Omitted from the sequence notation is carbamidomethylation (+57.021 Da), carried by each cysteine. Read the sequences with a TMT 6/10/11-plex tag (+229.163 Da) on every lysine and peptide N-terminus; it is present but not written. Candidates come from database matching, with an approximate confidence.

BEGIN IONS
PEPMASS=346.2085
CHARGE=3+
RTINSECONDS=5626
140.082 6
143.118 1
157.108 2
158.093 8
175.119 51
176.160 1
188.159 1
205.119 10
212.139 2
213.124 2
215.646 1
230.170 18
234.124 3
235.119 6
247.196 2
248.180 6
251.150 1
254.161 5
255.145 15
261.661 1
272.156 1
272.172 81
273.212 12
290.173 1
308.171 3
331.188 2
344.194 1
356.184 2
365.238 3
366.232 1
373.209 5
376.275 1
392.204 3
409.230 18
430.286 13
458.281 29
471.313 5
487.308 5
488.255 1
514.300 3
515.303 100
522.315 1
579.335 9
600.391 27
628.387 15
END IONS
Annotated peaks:
- y1 +R, 175.12
- y2 +P, 272.17
- y3 +H, 409.23
- y3^2+, 205.12
- y4 +L, 522.32
- y4^2+, 261.66
- y5 +G, 579.34
- y5^2+, 290.17
- b2 +DL, 458.28
- b3 +G, 515.30
- b4 +L, 628.39
- y1-18, 157.11
- y1-17, 158.09
- y2-18, 254.16
- y2-17, 255.15
- y3-17, 392.20
- a2, 430.29
- a3, 487.31
- a4, 600.39
- int HP, 235.12
- int LH, 251.15
- int GLH, 308.17
- intact tag, 230.17
Interpretation: DLGLHPR
Est. probability: 0.99
Elemental formula: C43[13C]4H78N13[15N]O12
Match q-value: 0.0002
From protein: Disco-interacting protein 2 homolog C (DIP2C, Q9Y2E4)
Protein's organism: Homo sapiens

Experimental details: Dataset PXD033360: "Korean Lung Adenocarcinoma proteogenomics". Sample species: Homo sapiens. Conditions of this sample: material: lung tissue; clinical group: never-smoker lung adenocarcinoma without EGFR or ALK alteration; extract: tryptic peptides, high-pH reversed-phase fraction, global proteome; fraction: 19. For digestion, trypsin was used. Spectra were acquired by HCD fragmentation; the instrument was Q Exactive.